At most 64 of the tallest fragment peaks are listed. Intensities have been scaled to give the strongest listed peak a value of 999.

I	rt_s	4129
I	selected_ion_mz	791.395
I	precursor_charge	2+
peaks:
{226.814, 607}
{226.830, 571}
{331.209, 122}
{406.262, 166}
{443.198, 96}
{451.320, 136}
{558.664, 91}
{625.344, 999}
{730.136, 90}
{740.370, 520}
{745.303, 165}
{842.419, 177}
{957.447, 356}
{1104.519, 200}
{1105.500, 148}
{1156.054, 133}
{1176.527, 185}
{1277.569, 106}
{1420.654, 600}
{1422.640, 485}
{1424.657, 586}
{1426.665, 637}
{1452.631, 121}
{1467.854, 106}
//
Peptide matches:
1. [+304.2071]-TAYSDDFFVGR, confident
Mods: a TMTpro tag on the N-terminus
Molecular formula: C66[13C]7H105N15[15N]2O22
Calculated mass: 1580.7796 Da
Explained intensity: 39%
Cleavages seen: 6 of 10
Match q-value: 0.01
Measured neutral mass: 1580.775 Da
Residues whose order the peaks leave open: Y3-D5, V9-R11
Fragment matches: y_3 = 331.21, b_1 = 406.26, y_5 = 625.34, y_6 = 740.37, b_5 = 842.42, b_6 = 957.45, b_7 = 1104.52, y_9 = 1105.50, y_10 = 1176.53

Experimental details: enzyme=trypsin. MS instrument: Orbitrap Fusion Lumos.